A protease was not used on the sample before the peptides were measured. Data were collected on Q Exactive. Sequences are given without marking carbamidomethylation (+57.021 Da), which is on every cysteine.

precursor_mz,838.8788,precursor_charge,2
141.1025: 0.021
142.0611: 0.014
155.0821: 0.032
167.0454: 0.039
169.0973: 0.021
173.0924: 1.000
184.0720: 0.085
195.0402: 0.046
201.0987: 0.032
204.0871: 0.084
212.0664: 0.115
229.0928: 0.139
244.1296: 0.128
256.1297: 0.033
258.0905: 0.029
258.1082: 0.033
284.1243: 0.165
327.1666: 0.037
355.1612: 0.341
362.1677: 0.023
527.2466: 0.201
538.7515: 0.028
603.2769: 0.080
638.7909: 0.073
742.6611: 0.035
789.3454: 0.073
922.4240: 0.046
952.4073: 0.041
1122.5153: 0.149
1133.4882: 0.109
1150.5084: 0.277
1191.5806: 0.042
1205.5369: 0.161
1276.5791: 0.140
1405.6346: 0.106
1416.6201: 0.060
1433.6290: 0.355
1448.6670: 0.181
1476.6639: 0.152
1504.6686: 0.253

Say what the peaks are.
y2: 173.0924
b12: 1433.6290
y4-H2O: 355.1612
b9: 1150.5084
b13: 1504.6686
y6: 527.2466
y13: 1448.6670
internal PGE: 284.1243
a13: 1476.6639
a9: 1122.5153
b2: 229.0928
y3: 244.1296
b2-NH3: 212.0664
b9-NH3: 1133.4882
a12: 1405.6346
b6: 789.3454
y11: 1191.5806
b7: 952.4073
internal TPG: 256.1297
internal GEA: 258.1082
y2-H2O: 155.0821
a2: 201.0987
internal PC: 258.0905
internal AP: 169.0973
internal AP-CO: 141.1025

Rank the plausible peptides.
NNPCFRYPTPGEAPG [very strong, 99%]

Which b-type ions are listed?
b2, b6, b7, b9, b12 and b13.